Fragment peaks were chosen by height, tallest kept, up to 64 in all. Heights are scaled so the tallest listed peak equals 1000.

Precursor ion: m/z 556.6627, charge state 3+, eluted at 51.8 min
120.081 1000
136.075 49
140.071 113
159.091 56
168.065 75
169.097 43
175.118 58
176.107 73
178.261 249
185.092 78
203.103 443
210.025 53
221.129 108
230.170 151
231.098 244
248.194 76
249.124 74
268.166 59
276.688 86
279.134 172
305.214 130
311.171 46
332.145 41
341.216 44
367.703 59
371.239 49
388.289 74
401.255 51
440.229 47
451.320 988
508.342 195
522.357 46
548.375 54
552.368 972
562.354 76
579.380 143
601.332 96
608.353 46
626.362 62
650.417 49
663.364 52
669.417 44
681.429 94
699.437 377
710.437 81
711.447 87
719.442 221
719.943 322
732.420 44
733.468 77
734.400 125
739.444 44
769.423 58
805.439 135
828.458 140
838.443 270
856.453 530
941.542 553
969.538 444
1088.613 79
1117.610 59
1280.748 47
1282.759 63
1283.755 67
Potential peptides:
1. TETIRPASIFTK(+304.21) (99%)
Precursor mass error: +5.0 ppm | Bond coverage: 8 of 11 | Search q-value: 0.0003 | Protein: Carnitine O-palmitoyltransferase 2, mitochondrial (Cpt2, P52825) | Protein positions: 499-510 | Taxon: Mus musculus | Measured neutral mass: 1666.966 Da
Annotation:
mz,ion
451.320,y1 +K(+304.21)
552.368,y2 +T
276.688,y2++
699.437,y3 +F
719.442,y10++
231.098,b2 +TE
332.145,b3 +T
601.332,b5 +IR
769.423,b7 +PA
856.453,b8 +S
969.538,b9 +I
681.429,y3-H2O
341.216,y3-H2O++
710.437,y10-H2O++
838.443,b8-H2O
203.103,a2
828.458,a8
941.542,a9
169.097,int PA
221.129,int FT-CO
249.124,int FT
371.239,int TIR
120.081,imm F
305.214,whole tag
719.943,y10++ M+1

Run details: Organism: Mus musculus. Proteolysis was carried out with trypsin. Instrument: Orbitrap Fusion Lumos; fragmentation: HCD.